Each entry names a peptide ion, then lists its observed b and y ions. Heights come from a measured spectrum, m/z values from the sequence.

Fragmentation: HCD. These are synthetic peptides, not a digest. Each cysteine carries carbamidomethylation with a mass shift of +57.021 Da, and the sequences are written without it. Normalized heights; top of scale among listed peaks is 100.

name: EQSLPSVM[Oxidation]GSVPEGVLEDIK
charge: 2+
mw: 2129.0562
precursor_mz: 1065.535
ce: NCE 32
mz: [147.113,258.108,260.197,345.140,375.224,458.225,504.266,617.350,695.350,716.419,773.440,836.927,893.469,902.483,999.536,1098.604,1131.535,1185.636,1242.658,1389.693,1414.652,1488.761,1575.793,1672.846]
relInt: [6,14,13,22,7,3,9,17,2,2,15,40,3,2,100,9,1,5,20,13,2,4,3,23]
annotation: ["y_1","b_2","y_2","b_3","y_3","b_4","y_4","y_5","y_13²⁺","y_6","y_7","y_16²⁺","y_17²⁺","y_8","y_9","y_10","b_11","y_11","y_12","y_13","b_14","y_14","y_15","y_16"]

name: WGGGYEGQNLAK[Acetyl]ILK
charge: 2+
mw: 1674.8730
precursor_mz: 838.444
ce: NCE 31
mz: [147.113,244.108,260.197,301.130,358.151,373.281,521.214,543.386,614.424,650.257,707.278,727.508,765.391,835.337,841.551,949.380,969.609,1026.631,1062.464,1133.501,1155.673,1303.607,1318.737,1375.758,1432.779,1489.801]
relInt: [23,14,35,11,14,28,12,35,41,8,2,20,4,2,36,2,14,100,2,10,52,4,17,12,12,27]
annotation: ["y_1","b_2","y_2","b_3","b_4","y_3","b_5","y_4","y_5","b_6","b_7","y_6","b_14²⁺","b_8","y_7","b_9","y_8","y_9","b_10","b_11","y_10","b_12","y_11","y_12","y_13","y_14"]

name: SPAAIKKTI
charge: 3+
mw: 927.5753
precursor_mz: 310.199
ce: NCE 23
mz: [132.102,185.092,233.150,301.715,327.166,337.234,361.245,372.753,399.248,421.279,489.340,602.424,673.461,744.498]
relInt: [3,6,5,2,5,8,9,41,3,100,10,6,14,12]
annotation: ["y_1","b_2","y_2","y_5²⁺","b_4","y_6²⁺","y_3","y_7²⁺","b_8²⁺","y_8²⁺","y_4","y_5","y_6","y_7"]

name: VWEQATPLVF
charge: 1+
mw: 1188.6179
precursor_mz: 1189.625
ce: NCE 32
mz: [166.086,265.155,286.155,415.198,475.292,543.256,576.339,614.293,715.341,1024.546]
relInt: [5,41,89,42,100,33,29,55,50,9]
annotation: ["y_1","y_2","b_2","b_3","y_4","b_4","y_5","b_5","b_6","b_9"]